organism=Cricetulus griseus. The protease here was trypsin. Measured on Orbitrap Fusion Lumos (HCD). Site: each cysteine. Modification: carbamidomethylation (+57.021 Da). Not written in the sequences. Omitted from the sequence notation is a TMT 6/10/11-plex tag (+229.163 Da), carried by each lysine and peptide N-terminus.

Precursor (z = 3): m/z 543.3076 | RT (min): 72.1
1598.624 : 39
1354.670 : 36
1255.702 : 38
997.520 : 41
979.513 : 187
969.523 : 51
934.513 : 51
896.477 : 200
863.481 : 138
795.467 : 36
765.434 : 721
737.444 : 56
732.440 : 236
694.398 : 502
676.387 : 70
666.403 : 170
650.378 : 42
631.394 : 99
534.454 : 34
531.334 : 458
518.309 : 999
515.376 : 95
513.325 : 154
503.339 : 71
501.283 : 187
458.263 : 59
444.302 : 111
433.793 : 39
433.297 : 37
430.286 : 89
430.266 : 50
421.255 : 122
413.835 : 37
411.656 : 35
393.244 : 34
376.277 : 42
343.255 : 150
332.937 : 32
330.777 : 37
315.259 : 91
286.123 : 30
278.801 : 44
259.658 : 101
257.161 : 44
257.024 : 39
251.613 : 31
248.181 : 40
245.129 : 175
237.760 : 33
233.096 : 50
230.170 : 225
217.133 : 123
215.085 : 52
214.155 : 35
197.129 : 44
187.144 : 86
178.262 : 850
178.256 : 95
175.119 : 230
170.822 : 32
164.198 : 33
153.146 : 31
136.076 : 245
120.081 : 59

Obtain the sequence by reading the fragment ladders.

The precursor's neutral mass is 1626.901 Da, given m/z 543.3076 and charge 3+.

y ions in order from the C-terminus, measured from water plus a proton (19.018):
y1 175.119: +156.101 = R
y3 421.255: +246.136 = a gap that fits F + V (order open)
y4 518.309: +97.054 = P
y5 631.394: +113.085 = L/I
y6 732.440: +101.046 = T
y7 863.481: +131.041 = M
y8 934.513: +71.032 = A
Interval from the last y ion to the full peptide (MH+): 693.40 = a gap (residues unknown)

b ions read from the N-terminal end; the starting point is a proton (1.007):
b1 343.255: +342.248 = L/I with the terminal +229.16
b2 444.302: +101.047 = T
b3 531.334: +87.032 = S
b4 694.398: +163.064 = Y
b5 765.434: +71.036 = A
b6 896.477: +131.043 = M
b7 997.520: +101.043 = T

Combined: LTSYAMTLP[246.136]R. These steps give only the mass of each gap. Read L as L or I.

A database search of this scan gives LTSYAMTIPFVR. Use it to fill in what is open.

FV accounts for the 246.136 gap (calc. 246.137).
Calculated mass 1626.901 Da; observed 1626.901 Da.

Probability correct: 99%
Peak assignments:
mz,ion
120.081,immonium F
136.076,immonium Y
175.119,y1+
215.085,int(MT-H2O)
217.133,int(PF-CO)
230.170,tag ion
233.096,int(MT)
245.129,int(PF)
257.161,y2-NH3+
259.658,y4++
315.259,a1+
343.255,b1+
421.255,y3+
444.302,b2+
501.283,y4-NH3+
503.339,a3+
513.325,b3-H2O+
518.309,y4+
531.334,b3+
631.394,y5+
666.403,a4+
676.387,b4-H2O+
694.398,b4+
732.440,y6+
737.444,a5+
765.434,b5+
863.481,y7+
896.477,b6+
934.513,y8+
969.523,a7+
979.513,b7-H2O+
997.520,b7+